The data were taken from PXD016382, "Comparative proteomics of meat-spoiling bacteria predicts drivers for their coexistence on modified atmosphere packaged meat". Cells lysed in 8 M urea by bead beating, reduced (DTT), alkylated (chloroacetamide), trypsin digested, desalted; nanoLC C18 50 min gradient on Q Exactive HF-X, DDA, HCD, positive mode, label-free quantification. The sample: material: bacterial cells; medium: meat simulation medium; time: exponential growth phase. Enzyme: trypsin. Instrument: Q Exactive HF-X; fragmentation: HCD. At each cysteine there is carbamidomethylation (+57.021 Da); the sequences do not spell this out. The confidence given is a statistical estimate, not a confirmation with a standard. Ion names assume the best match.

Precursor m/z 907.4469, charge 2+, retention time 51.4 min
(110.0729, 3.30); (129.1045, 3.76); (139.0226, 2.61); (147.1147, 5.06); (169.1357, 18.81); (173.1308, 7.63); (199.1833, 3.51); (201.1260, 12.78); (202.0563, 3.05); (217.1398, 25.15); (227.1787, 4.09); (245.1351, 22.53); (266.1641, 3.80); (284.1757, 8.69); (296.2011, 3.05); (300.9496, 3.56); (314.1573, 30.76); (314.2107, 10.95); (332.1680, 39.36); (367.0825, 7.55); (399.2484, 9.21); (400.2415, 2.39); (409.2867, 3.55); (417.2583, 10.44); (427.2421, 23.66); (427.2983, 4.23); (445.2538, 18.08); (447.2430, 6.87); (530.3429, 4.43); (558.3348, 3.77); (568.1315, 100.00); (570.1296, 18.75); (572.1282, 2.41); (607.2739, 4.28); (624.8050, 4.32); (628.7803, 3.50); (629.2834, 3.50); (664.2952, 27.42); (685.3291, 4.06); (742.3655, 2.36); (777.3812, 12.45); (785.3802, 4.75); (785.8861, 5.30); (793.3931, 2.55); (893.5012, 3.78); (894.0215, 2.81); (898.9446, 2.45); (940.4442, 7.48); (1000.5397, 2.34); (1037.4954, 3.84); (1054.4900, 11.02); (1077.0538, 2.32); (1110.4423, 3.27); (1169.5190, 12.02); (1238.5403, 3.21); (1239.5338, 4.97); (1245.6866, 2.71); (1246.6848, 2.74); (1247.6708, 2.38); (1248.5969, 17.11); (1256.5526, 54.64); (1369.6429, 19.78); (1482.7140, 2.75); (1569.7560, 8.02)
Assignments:
- 147.11: y1
- 284.18: y2
- 447.24: y3
- 607.27: y4
- 664.30: y5
- 777.38: y6
- 940.44: y7
- 1054.49: y8
- 1169.52: y9
- 1256.55: y10
- 628.78: y10²⁺
- 1369.64: y11
- 685.33: y11²⁺
- 1482.71: y12
- 1569.76: y13
- 785.38: y13²⁺
- 245.14: b2
- 332.17: b3
- 445.25: b4
- 558.33: b5
- 129.10: y1-H2O
- 266.16: y2-H2O
- 1238.54: y10-H2O
- 1239.53: y10-NH3
- 314.16: b3-H2O
- 427.24: b4-H2O
- 217.14: a2
- 417.26: a4
- 530.34: a5
- 173.13: SL-CO internal
- 199.18: LI-CO internal
- 201.13: SL internal
- 227.18: LI internal
- 296.20: SLI-H2O internal
- 314.21: SLI internal
- 110.07: imm(H)
- 629.28: y10²⁺ M+1
- 785.89: y13²⁺ M+1
Possible identities:
- LMSLISDNYIGCYHK [near certain]
Modified residues: only the fixed ones
Precursor error: +14.0 ppm
Intensity explained: 66%
Bonds covered: 13 of 14
Observed mass: 1812.879 Da